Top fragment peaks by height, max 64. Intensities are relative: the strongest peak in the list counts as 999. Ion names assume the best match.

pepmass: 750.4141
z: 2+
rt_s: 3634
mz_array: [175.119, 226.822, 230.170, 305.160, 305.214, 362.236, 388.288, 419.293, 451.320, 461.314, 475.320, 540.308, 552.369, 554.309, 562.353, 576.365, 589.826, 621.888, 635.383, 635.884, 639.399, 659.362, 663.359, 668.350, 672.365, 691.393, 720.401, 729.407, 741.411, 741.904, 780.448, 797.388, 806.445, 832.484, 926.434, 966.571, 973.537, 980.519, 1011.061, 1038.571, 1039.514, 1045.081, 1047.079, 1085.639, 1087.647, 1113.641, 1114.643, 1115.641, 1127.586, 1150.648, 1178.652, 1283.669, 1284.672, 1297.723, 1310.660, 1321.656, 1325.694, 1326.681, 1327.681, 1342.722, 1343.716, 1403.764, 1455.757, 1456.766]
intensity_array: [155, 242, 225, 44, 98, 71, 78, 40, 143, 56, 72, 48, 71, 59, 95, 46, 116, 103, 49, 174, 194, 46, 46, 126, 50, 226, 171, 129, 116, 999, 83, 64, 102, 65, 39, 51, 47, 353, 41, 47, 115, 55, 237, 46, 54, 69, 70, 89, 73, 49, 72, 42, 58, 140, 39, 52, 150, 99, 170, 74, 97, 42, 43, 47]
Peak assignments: 175.119 [y1], 305.160 [y2-NH3], 305.214 [tag ion], 461.314 [b1], 554.309 [b7 2+], 589.826 [b8 2+], 663.359 [b9 2+], 668.350 [y6], 741.411 [parent-H2O 2+], 741.904 [parent-NH3 2+], 797.388 [y7], 832.484 [b4], 926.434 [y8], 1039.514 [y9], 1150.648 [a8], 1178.652 [b8]
Sequence: (+304.21)-RLEEAGFAFR
Confidence: high, 99%
Other candidates: none close
Modifications: a TMTpro tag on the N-terminus | Calculated monoisotopic mass: 1498.8217 Da | Precursor error: -5.4 ppm | Cleavages seen: 7 of 9 | Order not shown by the fragments: A5-F7
Further peaks fit a co-eluting peptide: (+304.21)-GLTDK(+304.21)FPEDSTK(+304.21), 3+, precursor 750.76. Ions: 451.320 [y1], 475.320 [b2], 552.369 [y2], 576.365 [b3], 639.399 [y3], 691.393 [b4], 980.519 [y6], 1127.586 [y7]

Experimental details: For digestion, trypsin was used. Instrument | Orbitrap Fusion Lumos.